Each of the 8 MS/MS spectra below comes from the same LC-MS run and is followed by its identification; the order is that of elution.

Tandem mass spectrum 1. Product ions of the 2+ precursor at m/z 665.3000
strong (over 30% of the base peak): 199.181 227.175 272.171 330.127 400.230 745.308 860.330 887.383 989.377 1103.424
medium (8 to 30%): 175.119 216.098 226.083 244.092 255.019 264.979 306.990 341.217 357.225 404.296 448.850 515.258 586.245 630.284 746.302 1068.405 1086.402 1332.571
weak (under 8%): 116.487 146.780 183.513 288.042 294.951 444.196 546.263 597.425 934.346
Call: LLNEDDDDQPR [very strong]
Calculated monoisotopic mass: 1328.5844 Da
Taxon: Homo sapiens
Neutral mass: 1328.585 Da
Order not shown by the fragments: none
Fragment assignments:
175.119 y1
272.171 y2
400.230 y3
515.258 y4
630.284 y5
745.308 y6
860.330 y7
989.377 y8
1103.424 y9
227.175 b2
341.217 b3
1086.402 y9-NH3
199.181 a2
216.098 internal-NE-CO
226.083 internal-NE-H2O
244.092 internal-NE

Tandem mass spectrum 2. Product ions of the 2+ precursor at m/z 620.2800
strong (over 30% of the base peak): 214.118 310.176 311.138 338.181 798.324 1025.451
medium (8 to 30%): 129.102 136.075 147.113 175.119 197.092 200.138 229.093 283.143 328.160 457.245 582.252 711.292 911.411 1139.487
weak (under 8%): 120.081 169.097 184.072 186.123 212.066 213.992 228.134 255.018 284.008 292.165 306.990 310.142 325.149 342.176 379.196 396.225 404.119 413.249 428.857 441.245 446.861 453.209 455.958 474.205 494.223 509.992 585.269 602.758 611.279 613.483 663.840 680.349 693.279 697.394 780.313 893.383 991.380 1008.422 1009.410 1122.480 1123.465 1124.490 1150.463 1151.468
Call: VNNLSEEDYR via the M+1 peak [strong]
Calculated monoisotopic mass: 1237.5575 Da
Taxon: Homo sapiens
Neutral mass: 1238.545 Da (M+1 peak)
Order not shown by the fragments: none
Fragment assignments:
175.119 y1
338.181 y2
453.209 y3
582.252 y4
711.292 y5
798.324 y6
911.411 y7
1025.451 y8
1139.487 y9
214.118 b2
328.160 b3
441.245 b4
693.279 y5-H2O
780.313 y6-H2O
1008.422 y8-NH3
197.092 b2-NH3
311.138 b3-NH3
186.123 a2
413.249 a4
200.138 internal-NL-CO
228.134 internal-NL
229.093 internal-NN
342.176 internal-NNL
136.075 imm Y

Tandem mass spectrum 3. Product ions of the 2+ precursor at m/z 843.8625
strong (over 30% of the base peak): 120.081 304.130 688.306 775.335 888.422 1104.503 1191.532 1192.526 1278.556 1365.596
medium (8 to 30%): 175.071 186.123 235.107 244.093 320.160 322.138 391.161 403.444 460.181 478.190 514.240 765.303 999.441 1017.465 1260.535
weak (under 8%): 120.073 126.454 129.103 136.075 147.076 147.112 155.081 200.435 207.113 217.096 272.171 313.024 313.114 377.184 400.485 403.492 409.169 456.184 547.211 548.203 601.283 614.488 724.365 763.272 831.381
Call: SSFSSSSELSSSHGPGF [very strong]
Calculated monoisotopic mass: 1685.7169 Da
Neutral mass: 1685.710 Da
Order not shown by the fragments: P15-F17
Fragment assignments:
320.160 y3
377.184 y4
514.240 y5
601.283 y6
688.306 y7
775.335 y8
888.422 y9
1017.465 y10
1104.503 y11
1191.532 y12
1278.556 y13
1365.596 y14
175.071 b2
322.138 b3
409.169 b4
999.441 b10
1260.535 y13-H2O
304.130 b3-H2O
391.161 b4-H2O
478.190 b5-H2O
147.076 a2
155.081 internal-GP
207.113 internal-SF-CO
217.096 internal-SF-H2O
235.107 internal-SF
120.081 imm F
1192.526 y12 M+1

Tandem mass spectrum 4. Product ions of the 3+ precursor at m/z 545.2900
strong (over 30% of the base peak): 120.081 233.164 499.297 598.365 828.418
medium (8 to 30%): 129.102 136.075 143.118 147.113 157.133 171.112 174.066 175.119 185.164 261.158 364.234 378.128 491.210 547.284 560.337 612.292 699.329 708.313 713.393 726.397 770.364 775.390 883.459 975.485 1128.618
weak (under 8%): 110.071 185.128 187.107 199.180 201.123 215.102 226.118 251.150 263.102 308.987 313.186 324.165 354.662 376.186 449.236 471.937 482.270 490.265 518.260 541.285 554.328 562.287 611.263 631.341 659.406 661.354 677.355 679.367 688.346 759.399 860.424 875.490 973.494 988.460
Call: (carb)-FAQRLFDDVPQVR [strong]
Calculated monoisotopic mass: 1632.8372 Da
Taxon: Homo sapiens
Neutral mass: 1632.848 Da
Order not shown by the fragments: F1-L5, P10-V12
Fragment assignments:
175.119 y1
499.297 y4
598.365 y5
713.393 y6
828.418 y7
975.485 y8
482.270 y4-NH3
376.186 internal-LFD
378.128 internal-FDD
491.210 internal-LFDD
120.081 imm F

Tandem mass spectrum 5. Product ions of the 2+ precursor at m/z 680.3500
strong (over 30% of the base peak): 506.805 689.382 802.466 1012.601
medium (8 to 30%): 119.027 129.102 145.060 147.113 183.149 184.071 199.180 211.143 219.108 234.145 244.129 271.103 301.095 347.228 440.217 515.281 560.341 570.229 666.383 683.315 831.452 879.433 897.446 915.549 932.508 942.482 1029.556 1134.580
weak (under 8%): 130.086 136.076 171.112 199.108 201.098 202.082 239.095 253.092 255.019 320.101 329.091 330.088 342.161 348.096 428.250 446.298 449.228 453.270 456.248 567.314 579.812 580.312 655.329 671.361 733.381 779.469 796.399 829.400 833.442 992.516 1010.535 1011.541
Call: (carb)-SGC(cam)PLLENVISK [very strong]
Calculated monoisotopic mass: 1358.6864 Da
Taxon: Homo sapiens
Neutral mass: 1358.685 Da
Order not shown by the fragments: S1-C3
Fragment assignments:
147.113 y1
234.145 y2
347.228 y3
446.298 y4
560.341 y5
689.382 y6
802.466 y7
915.549 y8
1012.601 y9
506.805 y9 2+
348.096 b3
129.102 y1-H2O
130.086 y1-NH3
330.088 b3-H2O
320.101 a3
183.149 internal-PL-CO
211.143 internal-PL
453.270 internal-PLLE
456.248 internal-LENV
567.314 internal-PLLEN
666.383 internal-PLLENV

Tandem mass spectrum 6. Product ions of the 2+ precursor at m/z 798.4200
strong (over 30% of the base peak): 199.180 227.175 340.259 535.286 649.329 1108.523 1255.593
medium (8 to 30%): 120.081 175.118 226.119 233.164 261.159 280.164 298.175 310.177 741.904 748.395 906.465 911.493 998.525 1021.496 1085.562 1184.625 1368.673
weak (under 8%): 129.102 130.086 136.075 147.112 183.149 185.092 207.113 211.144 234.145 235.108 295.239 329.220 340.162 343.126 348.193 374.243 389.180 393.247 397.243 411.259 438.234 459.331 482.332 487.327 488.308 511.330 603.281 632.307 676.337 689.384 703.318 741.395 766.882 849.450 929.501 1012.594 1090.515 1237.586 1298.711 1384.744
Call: LILFSDGTVNPQYK via the M+1 peak [strong]
Calculated monoisotopic mass: 1593.8403 Da
Taxon: Homo sapiens
Neutral mass: 1594.825 Da (M+1 peak)
Order not shown by the fragments: none
Fragment assignments:
147.112 y1
310.177 y2
438.234 y3
535.286 y4
649.329 y5
748.395 y6
849.450 y7
906.465 y8
1021.496 y9
1108.523 y10
1255.593 y11
1368.673 y12
227.175 b2
340.259 b3
487.327 b4
689.384 b6
129.102 y1-H2O
130.086 y1-NH3
632.307 y5-NH3
1090.515 y10-H2O
1237.586 y11-H2O
199.180 a2
459.331 a4
207.113 internal-FS-CO
226.119 internal-PQ
233.164 internal-LF-CO
235.108 internal-FS
261.159 internal-LF
340.162 internal-NPQ
348.193 internal-LFS
374.243 internal-ILF
389.180 internal-PQY
120.081 imm F
136.075 imm Y

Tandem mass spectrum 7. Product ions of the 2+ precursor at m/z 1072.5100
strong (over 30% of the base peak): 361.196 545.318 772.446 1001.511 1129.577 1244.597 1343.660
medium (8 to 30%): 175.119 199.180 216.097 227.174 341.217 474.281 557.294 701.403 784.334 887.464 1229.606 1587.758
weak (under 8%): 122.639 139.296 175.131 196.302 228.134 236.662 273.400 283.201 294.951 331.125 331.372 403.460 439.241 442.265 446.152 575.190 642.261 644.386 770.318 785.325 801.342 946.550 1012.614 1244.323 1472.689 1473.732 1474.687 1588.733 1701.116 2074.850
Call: ILNTDDEVDGANDAGVALWR [very strong]
Calculated monoisotopic mass: 2143.0182 Da
Taxon: Homo sapiens
Neutral mass: 2143.005 Da
Order not shown by the fragments: G10-A11
Fragment assignments:
175.119 y1
361.196 y2
474.281 y3
545.318 y4
644.386 y5
701.403 y6
772.446 y7
887.464 y8
1001.511 y9
1129.577 y11
1244.597 y12
1343.660 y13
1472.689 y14
227.174 b2
341.217 b3
442.265 b4
557.294 b5
784.334 b7-NH3
199.180 a2
216.097 internal-NT
228.134 internal-LN
331.125 internal-NTD
446.152 internal-NTDD

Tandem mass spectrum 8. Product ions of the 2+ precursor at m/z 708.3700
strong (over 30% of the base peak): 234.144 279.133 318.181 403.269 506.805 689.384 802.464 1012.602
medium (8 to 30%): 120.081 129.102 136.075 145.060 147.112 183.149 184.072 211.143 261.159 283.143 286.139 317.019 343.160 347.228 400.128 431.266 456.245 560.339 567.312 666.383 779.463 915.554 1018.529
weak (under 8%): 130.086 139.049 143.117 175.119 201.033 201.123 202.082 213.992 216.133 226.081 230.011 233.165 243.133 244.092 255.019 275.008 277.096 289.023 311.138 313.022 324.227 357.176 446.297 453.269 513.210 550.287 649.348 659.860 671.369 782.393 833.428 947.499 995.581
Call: (ac)-GSGC(cam)PLLENVISK [strong]
Calculated monoisotopic mass: 1414.7126 Da
Taxon: Homo sapiens
Neutral mass: 1414.725 Da
Order not shown by the fragments: G1-G3
Fragment assignments:
147.112 y1
234.144 y2
347.228 y3
446.297 y4
560.339 y5
689.384 y6
802.464 y7
915.554 y8
1012.602 y9
506.805 y9 2+
244.092 b3
129.102 y1-H2O
130.086 y1-NH3
216.133 y2-H2O
671.369 y6-H2O
995.581 y9-NH3
226.081 b3-H2O
145.060 internal-SG
183.149 internal-PL-CO
201.123 internal-IS
211.143 internal-PL
243.133 internal-LE
324.227 internal-PLL
343.160 internal-ENV
357.176 internal-LEN
453.269 internal-PLLE
456.245 internal-LENV
567.312 internal-PLLEN
666.383 internal-PLLENV

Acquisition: This sample is of Homo sapiens origin. Acquired with HCD fragmentation.